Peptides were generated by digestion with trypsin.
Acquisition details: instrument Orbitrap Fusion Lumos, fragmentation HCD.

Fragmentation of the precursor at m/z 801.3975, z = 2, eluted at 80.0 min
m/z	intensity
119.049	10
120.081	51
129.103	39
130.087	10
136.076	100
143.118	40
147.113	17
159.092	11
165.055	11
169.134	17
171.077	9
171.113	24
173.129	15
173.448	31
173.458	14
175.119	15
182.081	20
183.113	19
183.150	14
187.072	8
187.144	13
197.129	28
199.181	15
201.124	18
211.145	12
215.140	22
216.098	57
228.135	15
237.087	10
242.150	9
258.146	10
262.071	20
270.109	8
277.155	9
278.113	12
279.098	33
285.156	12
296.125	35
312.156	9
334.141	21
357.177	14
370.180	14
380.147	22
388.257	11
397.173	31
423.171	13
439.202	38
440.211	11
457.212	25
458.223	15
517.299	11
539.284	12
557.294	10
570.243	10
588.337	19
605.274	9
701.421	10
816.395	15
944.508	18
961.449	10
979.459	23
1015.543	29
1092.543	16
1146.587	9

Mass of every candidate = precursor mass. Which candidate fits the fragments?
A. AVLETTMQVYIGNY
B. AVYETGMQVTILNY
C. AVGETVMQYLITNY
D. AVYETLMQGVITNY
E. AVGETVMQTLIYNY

C

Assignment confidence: secure
Interpreted peaks: 136.076 -> Imm-Y | 143.118 -> a2 | 296.125 -> y2 | 279.098 -> y2-NH3 | 397.173 -> y3 | 171.113 -> b2 | 979.459 -> b9 | 380.147 -> y3-NH3 | 182.081 -> y1 | 1092.543 -> b10 | 816.395 -> b8 | 458.223 -> b5 | 228.135 -> b3 | 357.177 -> b4 | 423.171 -> internal-MQY | 539.284 -> b6-H2O | 278.113 -> y2-H2O | 440.211 -> b5-H2O | 961.449 -> b9-H2O | 557.294 -> b6